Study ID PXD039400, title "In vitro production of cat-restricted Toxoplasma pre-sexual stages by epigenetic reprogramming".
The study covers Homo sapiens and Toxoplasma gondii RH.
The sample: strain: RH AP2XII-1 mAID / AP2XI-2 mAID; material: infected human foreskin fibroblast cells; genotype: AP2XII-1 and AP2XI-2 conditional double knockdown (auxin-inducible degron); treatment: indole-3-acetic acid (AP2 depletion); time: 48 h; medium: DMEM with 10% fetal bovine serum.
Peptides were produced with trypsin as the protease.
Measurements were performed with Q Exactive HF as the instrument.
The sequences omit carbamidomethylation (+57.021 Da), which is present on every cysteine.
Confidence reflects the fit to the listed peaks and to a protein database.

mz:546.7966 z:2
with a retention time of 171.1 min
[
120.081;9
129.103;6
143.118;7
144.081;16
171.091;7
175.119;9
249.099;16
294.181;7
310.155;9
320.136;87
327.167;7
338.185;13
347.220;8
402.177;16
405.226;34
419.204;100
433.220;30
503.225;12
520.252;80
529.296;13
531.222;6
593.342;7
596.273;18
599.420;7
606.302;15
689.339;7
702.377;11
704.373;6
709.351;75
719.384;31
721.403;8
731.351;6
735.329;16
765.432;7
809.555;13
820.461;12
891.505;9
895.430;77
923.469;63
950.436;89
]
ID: SNAVQWLFK
Confidence in the match: high, 90%
Runners-up: none in contention
Modifications: none; Elemental formula: C52H77N13O13; Calculated mass: 1091.5764 Da; Error: +2.1 ppm; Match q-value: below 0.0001; Protein's organism: Toxoplasma gondii; Precursor neutral mass: 1091.579 Da
Labelled peaks: [(820.461, "y6"), (891.505, "y7"), (120.081, "imm F"), (721.403, "y5"), (294.181, "y2"), (593.342, "y4"), (704.373, "y5-NH3"), (129.103, "y1-H2O")]